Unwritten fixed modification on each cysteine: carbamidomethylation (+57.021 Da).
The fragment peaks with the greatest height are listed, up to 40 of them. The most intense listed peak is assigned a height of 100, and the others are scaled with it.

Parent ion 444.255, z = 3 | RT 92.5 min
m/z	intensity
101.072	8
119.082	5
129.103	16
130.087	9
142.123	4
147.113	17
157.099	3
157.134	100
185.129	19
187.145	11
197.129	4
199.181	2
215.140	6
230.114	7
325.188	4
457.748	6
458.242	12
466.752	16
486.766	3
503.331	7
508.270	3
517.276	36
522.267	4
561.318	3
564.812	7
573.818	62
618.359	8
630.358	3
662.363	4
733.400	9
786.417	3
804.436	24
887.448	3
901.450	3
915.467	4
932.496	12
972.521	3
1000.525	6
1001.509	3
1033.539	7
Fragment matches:
147.113 → y1
503.331 → y4
618.359 → y5
804.436 → y6
932.496 → y7
466.752 → y7++
1033.539 → y8
517.276 → y8++
573.818 → y9++
630.358 → y10++
185.129 → b2
129.103 → y1-H2O
130.087 → y1-NH3
915.467 → y7-NH3
457.748 → y7-H2O++
458.242 → y7-NH3++
508.270 → y8-H2O++
564.812 → y9-H2O++
157.134 → a2
187.145 → internal LT-CO
197.129 → internal LT-H2O
215.140 → internal LT
230.114 → internal TQ
101.072 → Imm-Q
Possible peptides:
1) AILTQWDRTVK (confidence 99%)
Calculated mass: 1329.7405 Da
Bonds covered: 8 of 10
Source protein: Flavin-containing monooxygenase 1 (Fmo1, P50285)

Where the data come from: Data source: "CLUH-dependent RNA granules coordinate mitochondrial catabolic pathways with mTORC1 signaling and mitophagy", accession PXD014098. Sample source (organism): Mus musculus. Enzyme used for proteolysis: trypsin. Spectra were acquired by HCD fragmentation; the instrument was Q Exactive.